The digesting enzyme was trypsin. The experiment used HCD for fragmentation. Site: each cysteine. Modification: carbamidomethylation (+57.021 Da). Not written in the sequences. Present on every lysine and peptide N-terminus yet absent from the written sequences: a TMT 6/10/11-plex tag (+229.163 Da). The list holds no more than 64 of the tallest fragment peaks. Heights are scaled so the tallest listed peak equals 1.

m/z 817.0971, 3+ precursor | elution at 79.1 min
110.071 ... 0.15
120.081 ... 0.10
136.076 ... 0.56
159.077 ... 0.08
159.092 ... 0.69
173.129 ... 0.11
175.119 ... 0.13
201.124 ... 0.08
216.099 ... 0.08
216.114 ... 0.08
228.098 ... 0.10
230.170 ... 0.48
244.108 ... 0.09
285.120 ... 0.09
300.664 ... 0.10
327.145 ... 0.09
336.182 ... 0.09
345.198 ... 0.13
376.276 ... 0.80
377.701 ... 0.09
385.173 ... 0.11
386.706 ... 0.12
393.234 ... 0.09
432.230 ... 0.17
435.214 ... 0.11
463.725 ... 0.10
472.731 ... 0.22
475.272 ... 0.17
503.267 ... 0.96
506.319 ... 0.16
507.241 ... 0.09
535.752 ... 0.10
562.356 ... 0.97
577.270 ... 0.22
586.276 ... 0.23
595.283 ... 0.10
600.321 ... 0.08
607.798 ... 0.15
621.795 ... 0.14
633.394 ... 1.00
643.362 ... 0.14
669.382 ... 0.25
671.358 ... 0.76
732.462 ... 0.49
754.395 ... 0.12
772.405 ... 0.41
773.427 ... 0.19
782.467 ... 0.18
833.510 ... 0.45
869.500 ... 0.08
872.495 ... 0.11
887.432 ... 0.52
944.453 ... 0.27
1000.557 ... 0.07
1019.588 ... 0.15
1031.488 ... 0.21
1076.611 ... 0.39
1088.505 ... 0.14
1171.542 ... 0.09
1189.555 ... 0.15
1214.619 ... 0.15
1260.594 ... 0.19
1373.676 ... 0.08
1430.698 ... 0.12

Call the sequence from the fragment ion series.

The precursor has m/z 817.0971 and charge 3+, which gives a neutral mass of 2448.269 Da.

Take water plus a proton (19.018) as the start and read the y series from the C-terminus:
y1 376.276: +357.258 = K(+229.16)
y2 562.356: +186.080 = W
y3 633.394: +71.038 = A
y4 732.462: +99.068 = V
y5 833.510: +101.048 = T
y6 1019.588: +186.078 = W
y7 1076.611: +57.023 = G
Delta mass, final y ion to intact peptide (MH+): 1372.67 = an open gap

The b ladder begins at 1.007 (a proton) and is read from the N-terminus:
b1 345.198: +344.191 = D with the terminal +229.16
b2 432.230: +87.032 = S
b3 503.267: +71.037 = A
b4 600.321: +97.054 = P
b5 671.358: +71.037 = A
b6 772.405: +101.047 = T
b7 887.432: +115.027 = D
b8 944.453: +57.021 = G
b9 1031.488: +87.035 = S
b10 1088.505: +57.017 = G
b11 1189.555: +101.050 = T
b12 1260.594: +71.039 = A
b13 1373.676: +113.082 = L/I
b14 1430.698: +57.022 = G

With a calculated mass of 2448.269 Da, DSAPATDGSGTALGWTVAWK is the matched peptide. The masses do not tell L from I, so that choice is not read from the ladders.

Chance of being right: 99%
Peak labels: 633.394 y3; 562.356 y2; 503.267 b3; 376.276 y1; 671.358 b5; 159.092 W immonium; 887.432 b7; 732.462 y4; 230.170 cleaved tag; 833.510 y5; 772.405 b6; 1076.611 y7; 944.453 b8; 1031.488 b9; 1260.594 b12; 432.230 b2; 475.272 a3; 1019.588 y6; 1189.555 b11; 643.362 a5; 1088.505 b10; 345.198 b1; 1430.698 b14; 754.395 b6-H2O; 173.129 int. TV-CO; 385.173 int. PATD; 1171.542 b11-H2O; 244.108 int. GW; 201.124 int. TV; 600.321 b4; 1373.676 b13; 159.077 int. SA; 216.114 int. GW-CO